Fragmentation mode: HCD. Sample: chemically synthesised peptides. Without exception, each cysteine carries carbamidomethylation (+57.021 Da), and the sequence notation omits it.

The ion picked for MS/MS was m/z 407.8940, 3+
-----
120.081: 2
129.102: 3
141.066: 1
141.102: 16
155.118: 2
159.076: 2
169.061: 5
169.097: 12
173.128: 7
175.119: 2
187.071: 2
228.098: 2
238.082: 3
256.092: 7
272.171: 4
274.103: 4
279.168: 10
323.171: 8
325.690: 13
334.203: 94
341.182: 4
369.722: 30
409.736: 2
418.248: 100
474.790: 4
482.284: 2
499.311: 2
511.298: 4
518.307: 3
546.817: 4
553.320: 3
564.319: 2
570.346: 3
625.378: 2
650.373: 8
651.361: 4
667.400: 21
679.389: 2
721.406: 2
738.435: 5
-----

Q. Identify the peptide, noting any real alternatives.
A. EGSLPAPAARPR (prob. 99%)

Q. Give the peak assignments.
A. 141.102 (internal PA-CO) | 159.076 (a2) | 169.061 (b2-H2O) | 169.097 (internal PA) | 175.119 (y1) | 187.071 (b2) | 256.092 (b3-H2O) | 272.171 (y2) | 274.103 (b3) | 325.690 (y6-NH3²⁺) | 334.203 (y6²⁺) | 369.722 (y7²⁺) | 409.736 (y8-NH3²⁺) | 418.248 (y8²⁺) | 474.790 (y9²⁺) | 482.284 (y4-NH3) | 499.311 (y4) | 518.307 (y10²⁺) | 546.817 (y11²⁺) | 553.320 (y5-NH3) | 570.346 (y5) | 650.373 (y6-NH3) | 667.400 (y6) | 721.406 (y7-NH3) | 738.435 (y7)

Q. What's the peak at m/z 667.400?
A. The peak at m/z 667.400 is the ion y6, which here means the last 6 residues (PAARPR), charge 1+.